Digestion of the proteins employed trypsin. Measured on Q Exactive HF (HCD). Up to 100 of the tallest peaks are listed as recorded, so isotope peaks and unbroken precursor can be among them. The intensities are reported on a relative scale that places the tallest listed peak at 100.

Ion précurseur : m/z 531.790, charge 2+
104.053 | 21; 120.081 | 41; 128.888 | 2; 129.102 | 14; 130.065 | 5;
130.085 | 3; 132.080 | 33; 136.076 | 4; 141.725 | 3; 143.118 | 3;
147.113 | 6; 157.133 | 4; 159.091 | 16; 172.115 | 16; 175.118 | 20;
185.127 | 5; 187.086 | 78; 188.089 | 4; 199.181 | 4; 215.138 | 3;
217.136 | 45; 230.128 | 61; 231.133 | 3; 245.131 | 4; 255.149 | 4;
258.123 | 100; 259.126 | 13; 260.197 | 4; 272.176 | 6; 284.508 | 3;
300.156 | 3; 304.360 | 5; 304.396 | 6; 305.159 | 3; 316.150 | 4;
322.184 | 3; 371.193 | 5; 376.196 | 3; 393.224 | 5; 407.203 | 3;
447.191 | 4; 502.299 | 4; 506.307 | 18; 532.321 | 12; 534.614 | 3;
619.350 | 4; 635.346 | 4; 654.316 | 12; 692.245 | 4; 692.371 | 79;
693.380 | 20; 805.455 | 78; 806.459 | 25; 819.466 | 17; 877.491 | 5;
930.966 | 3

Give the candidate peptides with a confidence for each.
#1 AWIGELAFR, 99%

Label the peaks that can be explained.
120.081 → imm F
157.133 → int LA-CO
159.091 → imm W
175.118 → y1+
185.127 → int LA
230.128 → a2+
231.133 → a2+ iso1
258.123 → b2+
259.126 → b2+ iso1
300.156 → int IGE
305.159 → y2-NH3+
322.184 → y2+
371.193 → int GELA
376.196 → y3-NH3+
393.224 → y3+
506.307 → y4+
635.346 → y5+
692.371 → y6+
693.380 → y6+ iso1
805.455 → y7+
806.459 → y7+ iso1